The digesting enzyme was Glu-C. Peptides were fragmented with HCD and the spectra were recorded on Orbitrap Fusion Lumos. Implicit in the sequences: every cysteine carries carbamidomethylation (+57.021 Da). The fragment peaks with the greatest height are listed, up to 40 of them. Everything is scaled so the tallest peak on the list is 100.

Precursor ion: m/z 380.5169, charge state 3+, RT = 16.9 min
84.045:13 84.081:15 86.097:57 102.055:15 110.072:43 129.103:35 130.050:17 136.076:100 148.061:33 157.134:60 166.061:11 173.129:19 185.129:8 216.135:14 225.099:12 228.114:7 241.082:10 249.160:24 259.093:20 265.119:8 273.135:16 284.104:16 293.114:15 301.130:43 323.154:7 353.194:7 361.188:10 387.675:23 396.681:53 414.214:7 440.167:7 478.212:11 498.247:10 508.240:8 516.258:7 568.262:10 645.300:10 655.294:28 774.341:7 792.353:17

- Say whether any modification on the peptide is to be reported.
  The answer is no.

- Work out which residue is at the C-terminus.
  That is glutamate (E).

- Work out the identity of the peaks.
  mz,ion
136.076,immonium Y
157.134,a2
86.097,immonium L/I
396.681,y6 2+
110.072,immonium H
301.130,YH internal
148.061,y1
655.294,y5
387.675,y6-H2O 2+
259.093,y2-H2O
130.050,y1-H2O
792.353,y6
273.135,YH-CO internal
84.081,immonium K-NH3
102.055,immonium E
293.114,YE internal
216.135,SK internal
84.045,immonium E-H2O
225.099,HS internal
478.212,y7 2+
568.262,y4
508.240,SKYE internal
265.119,YE-CO internal
185.129,b2
414.214,LYH internal
516.258,YHSK internal
774.341,y6-H2O
353.194,HSK internal
440.167,y3

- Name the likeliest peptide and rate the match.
  ALYHSKYEE (prob. 99%)

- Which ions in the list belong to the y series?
  y1, y3, y4, y5, y6 and y7.

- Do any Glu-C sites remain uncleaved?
  Yes, 1: after E8.

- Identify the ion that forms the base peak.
  Peak at m/z 136.076, assigned immonium Y: the immonium ion of tyrosine.

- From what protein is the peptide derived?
  Keratin, type II cytoskeletal 2 epidermal (KRT2, P35908), residues 369 to 377.